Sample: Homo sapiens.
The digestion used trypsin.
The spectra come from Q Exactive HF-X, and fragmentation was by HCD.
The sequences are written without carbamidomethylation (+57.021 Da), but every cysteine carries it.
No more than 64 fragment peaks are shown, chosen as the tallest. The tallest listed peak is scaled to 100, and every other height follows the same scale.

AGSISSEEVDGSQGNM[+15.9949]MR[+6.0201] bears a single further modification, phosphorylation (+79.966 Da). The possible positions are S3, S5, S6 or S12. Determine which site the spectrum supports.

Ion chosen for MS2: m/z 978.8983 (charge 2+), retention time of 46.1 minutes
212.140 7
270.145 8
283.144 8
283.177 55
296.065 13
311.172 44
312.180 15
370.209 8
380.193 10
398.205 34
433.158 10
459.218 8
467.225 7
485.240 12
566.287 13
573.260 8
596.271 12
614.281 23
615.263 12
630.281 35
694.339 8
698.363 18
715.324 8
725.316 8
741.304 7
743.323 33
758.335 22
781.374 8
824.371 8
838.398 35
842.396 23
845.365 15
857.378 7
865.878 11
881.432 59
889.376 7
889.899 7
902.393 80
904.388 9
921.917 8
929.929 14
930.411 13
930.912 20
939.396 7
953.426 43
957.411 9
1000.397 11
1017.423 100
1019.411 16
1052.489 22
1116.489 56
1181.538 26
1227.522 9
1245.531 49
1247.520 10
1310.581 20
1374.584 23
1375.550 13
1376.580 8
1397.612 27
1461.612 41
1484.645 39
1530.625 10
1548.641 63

With the modification on S3 there is a fit to b3 at 296.065 and y14 at 1548.641; with it on S5 there is not. There is a fit between b3 at 296.065, y13 at 1461.612 and y14 at 1548.641 and S3, and none between b3 at 296.065, y13 at 1461.612 and y14 at 1548.641 and S6. Evidence: y8 at 902.393, y9 at 1017.423 and y14 at 1548.641. Fits S3. Does not fit S12. The site turns out to be S3: AGS[+79.9663]ISSEEVDGSQGNM[+15.9949]MR[+6.0201].

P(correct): 90%
Other possibilities: AGS[+79.9663]ISSEEVDGSQGNMM[+15.9949]R[+6.0201] (5%)
Interpreted peaks for the leading candidate: [(312.180, "y2 +MR[+6.0201]"), (459.218, "y3 +M[+15.9949]"), (573.260, "y4 +N"), (630.281, "y5 +G"), (758.335, "y6 +Q"), (845.365, "y7 +S"), (902.393, "y8 +G"), (1017.423, "y9 +D"), (1116.489, "y10 +V"), (1245.531, "y11 +E"), (1374.584, "y12 +E"), (1461.612, "y13 +S"), (1548.641, "y14 +S"), (296.065, "b3 +AGS[+79.9663]"), (566.287, "y5-CH4SO"), (694.339, "y6-CH4SO"), (781.374, "y7-CH4SO"), (838.398, "y8-CH4SO"), (953.426, "y9-CH4SO"), (1000.397, "y9-NH3"), (1052.489, "y10-CH4SO"), (1181.538, "y11-CH4SO"), (1227.522, "y11-H2O"), (1310.581, "y12-CH4SO"), (1397.612, "y13-CH4SO"), (1484.645, "y14-CH4SO"), (1530.625, "y14-H2O"), (865.878, "y16-H3PO4^2"), (311.172, "b4-H3PO4"), (398.205, "b5-H3PO4"), (485.240, "b6-H3PO4"), (614.281, "b7-H3PO4"), (743.323, "b8-H3PO4"), (842.396, "b9-H3PO4"), (957.411, "b10-H3PO4"), (433.158, "int(SSEE)")]